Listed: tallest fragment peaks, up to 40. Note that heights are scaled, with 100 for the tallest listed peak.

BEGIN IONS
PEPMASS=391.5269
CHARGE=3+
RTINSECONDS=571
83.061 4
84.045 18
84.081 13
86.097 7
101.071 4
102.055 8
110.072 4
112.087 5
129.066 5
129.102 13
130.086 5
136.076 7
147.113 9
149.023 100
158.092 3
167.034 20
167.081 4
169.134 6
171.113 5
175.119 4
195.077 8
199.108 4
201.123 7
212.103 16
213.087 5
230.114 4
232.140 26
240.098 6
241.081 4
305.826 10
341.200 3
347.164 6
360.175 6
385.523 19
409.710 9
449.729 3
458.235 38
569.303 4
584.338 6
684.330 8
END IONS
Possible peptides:
#1 QEPVRTDDGR - 99%
Modified residues: none; Chemical formula: C46H77N17O19; Mass error: +0.6 ppm; Intensity explained: 42%; Neutral mass: 1171.559 Da
Assigned peaks: y1 = 175.12 | y2 = 232.14 | y3 = 347.16 | y6^2 = 360.18 | y7^2 = 409.71 | y8^2 = 458.24 | y8^3 = 305.83 | y1-17 = 158.09 | b2-18 = 240.10 | b2-17 = 241.08 | a1 = 101.07 | a2 = 230.11 | p-18^3 = 385.52 | internal PVRTD = 569.30 | internal PVRTDD = 684.33 | imm(E-18) = 84.05 | imm(E) = 102.06 | imm(R-17) = 112.09

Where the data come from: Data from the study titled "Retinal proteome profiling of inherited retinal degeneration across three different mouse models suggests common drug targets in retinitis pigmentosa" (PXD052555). Organism of origin: Mus musculus. Frozen retinas ground in liquid nitrogen, lysed in SDC buffer, reduced with TCEP, alkylated with chloroacetamide, digested with Lys-C and trypsin, desalted on C18; label-free DDA LC-MS/MS on Q Exactive, MaxQuant/MaxLFQ quantification. Sample details: material: retina; genotype: wild type; health: healthy; time: postnatal day 38; setting: dark rearing to postnatal day 28, then cyclic light rearing for 9 days; sex: male. For digestion, trypsin was used. The measurements used Q Exactive as the mass spectrometer and HCD for fragmentation.